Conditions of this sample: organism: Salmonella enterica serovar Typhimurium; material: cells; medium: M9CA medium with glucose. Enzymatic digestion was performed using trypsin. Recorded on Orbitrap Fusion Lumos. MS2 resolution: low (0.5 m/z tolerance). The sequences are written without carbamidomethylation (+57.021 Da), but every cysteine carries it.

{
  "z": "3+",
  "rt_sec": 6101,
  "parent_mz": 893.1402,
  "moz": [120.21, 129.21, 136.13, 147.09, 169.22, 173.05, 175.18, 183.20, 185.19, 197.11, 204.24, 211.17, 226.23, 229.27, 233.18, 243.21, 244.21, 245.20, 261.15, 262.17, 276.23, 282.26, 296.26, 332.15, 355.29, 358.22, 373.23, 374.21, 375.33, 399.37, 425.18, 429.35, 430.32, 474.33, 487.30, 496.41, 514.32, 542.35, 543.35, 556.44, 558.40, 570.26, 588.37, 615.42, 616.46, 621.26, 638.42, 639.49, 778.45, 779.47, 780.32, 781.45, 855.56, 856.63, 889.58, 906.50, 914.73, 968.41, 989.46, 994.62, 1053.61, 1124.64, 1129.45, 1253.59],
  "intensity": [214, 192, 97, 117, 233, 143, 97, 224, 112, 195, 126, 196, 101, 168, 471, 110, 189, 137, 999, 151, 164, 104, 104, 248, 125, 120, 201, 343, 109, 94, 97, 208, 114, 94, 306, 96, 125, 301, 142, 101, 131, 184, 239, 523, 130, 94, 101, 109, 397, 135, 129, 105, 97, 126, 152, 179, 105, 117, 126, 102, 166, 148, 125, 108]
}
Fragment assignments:
  147.09 y(1)
  204.24 y(2)
  374.21 y(4)
  487.30 y(5)
  558.40 y(6)
  615.42 y(7)
  778.45 y(8)
  906.50 y(9)
  1053.61 y(10)
  1124.64 y(11)
  1253.59 y(12)
  332.15 b(3)
  429.35 b(4)
  542.35 b(5)
  639.49 b(6)
  1129.45 b(10)
  233.18 a(2)
  514.32 a(5)
  243.21 b(2)-H2O or y(3)-H2O
  261.15 y(3) or b(2)
  136.13 immonium Y
  375.33 y(4) iso1
  543.35 b(5) iso1
  616.46 y(7) iso1
  779.47 y(8) iso1
Leading candidate: FIAPLPFQNTPVVEAM(ox)QYGALLGGK [0.99]
Modified residues: oxidation on M16
Precursor mass error: +0.1 ppm
Intensity explained: 52%
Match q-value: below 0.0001
Precursor neutral mass: 2676.399 Da